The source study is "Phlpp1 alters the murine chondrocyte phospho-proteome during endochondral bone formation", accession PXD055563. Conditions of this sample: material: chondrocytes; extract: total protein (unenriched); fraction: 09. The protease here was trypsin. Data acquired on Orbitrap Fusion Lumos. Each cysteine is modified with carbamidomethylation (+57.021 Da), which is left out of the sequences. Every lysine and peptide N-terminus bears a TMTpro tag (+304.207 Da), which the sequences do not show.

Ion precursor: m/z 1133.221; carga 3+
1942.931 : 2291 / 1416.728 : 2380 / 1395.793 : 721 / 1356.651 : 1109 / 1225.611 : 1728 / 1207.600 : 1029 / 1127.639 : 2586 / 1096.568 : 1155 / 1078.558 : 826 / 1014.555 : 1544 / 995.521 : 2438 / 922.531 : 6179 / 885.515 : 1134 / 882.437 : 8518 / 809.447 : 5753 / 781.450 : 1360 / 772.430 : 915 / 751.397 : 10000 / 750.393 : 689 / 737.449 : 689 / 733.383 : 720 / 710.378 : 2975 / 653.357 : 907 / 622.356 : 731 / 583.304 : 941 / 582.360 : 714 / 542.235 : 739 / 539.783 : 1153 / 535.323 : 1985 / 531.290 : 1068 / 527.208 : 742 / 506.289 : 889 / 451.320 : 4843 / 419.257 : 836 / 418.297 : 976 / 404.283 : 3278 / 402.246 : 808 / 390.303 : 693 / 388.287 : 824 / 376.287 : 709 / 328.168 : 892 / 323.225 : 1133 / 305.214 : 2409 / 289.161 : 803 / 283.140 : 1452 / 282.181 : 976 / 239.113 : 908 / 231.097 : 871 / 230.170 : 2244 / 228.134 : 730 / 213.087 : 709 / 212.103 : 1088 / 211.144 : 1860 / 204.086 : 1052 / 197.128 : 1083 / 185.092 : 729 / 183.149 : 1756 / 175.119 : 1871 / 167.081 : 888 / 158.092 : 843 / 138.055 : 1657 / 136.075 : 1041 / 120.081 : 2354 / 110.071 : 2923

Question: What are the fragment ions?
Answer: 175.119 y1; 289.161 y2; 402.246 y3; 531.290 y4; 772.430 y6; 885.515 y7; 1014.555 y8; 1127.639 y9; 1416.728 y12; 1942.931 y17; 404.283 b1; 535.323 b2; 622.356 b3; 751.397 b4; 882.437 b5; 995.521 b6; 1096.568 b7; 1225.611 b8; 1356.651 b9; 158.092 y1-NH3; 733.383 b4-H2O; 1078.558 b7-H2O; 1207.600 b8-H2O; 376.287 a1; 197.128 internal VP; 213.087 internal TE-H2O; 228.134 internal LN; 231.097 internal TE; 283.140 internal PGQ; 328.168 internal MVP; 527.208 internal PGQED; 305.214 intact tag

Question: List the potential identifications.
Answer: VMSEMLTEMVPGQEDSSDLELLQELNR, 0.99

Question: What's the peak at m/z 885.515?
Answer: The peak at m/z 885.515 belongs to y7, i.e. the last 7 residues (LLQELNR), charge 1+.

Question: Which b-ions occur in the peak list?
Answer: b1, b2, b3, b4, b5, b6, b7, b8 and b9.

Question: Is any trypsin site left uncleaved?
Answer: Missed cleavages: none.